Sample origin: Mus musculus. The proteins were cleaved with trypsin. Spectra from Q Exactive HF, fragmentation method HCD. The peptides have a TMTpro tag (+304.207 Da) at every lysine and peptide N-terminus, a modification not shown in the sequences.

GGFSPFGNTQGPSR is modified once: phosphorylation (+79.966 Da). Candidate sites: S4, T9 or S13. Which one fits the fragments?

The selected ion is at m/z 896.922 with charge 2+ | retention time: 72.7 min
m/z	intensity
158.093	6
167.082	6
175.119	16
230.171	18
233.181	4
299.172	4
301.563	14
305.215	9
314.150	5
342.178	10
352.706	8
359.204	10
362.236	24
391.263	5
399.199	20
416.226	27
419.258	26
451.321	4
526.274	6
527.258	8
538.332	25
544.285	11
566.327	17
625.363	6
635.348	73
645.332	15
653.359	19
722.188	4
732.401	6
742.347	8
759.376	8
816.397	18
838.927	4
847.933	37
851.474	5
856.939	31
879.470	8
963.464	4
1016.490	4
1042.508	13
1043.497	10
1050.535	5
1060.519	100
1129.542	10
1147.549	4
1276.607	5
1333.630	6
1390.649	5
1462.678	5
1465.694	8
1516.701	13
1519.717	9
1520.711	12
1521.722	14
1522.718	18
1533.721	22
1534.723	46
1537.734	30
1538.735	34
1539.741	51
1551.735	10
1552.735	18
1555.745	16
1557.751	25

Supporting ion data: y6 at 645.332, y8 at 816.397 and y10 at 1060.519. Fit: S4, not T9. What is seen for y4 at 416.226, y8 at 816.397 and y10 at 1060.519 fits S4 and does not fit S13. The peptide is GGFS[Phospho]PFGNTQGPSR, with the modification on S4.

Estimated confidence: secure
Identified fragments:
  1060.519 y10
  635.348 b4-H3PO4
  847.933 parent-H3PO4²⁺
  416.226 y4
  419.258 b2
  538.332 a3
  362.236 b1
  399.199 y4-NH3
  816.397 y8
  566.327 b3
  175.119 y1
  645.332 y6
  1042.508 y10-H2O
  544.285 y5
  1129.542 y11-H3PO4
  1043.497 y10-NH3
  359.204 y3
  342.178 y3-NH3
  305.215 cleaved tag
  742.347 y7-NH3
  527.258 y5-NH3
  879.470 b6-H3PO4
  759.376 y7
  732.401 b5-H3PO4
  526.274 y5-H2O
  1333.630 y13-H3PO4
  158.093 y1-NH3
  1276.607 y12-H3PO4
  1050.535 b8-H3PO4
  391.263 a2
  963.464 y9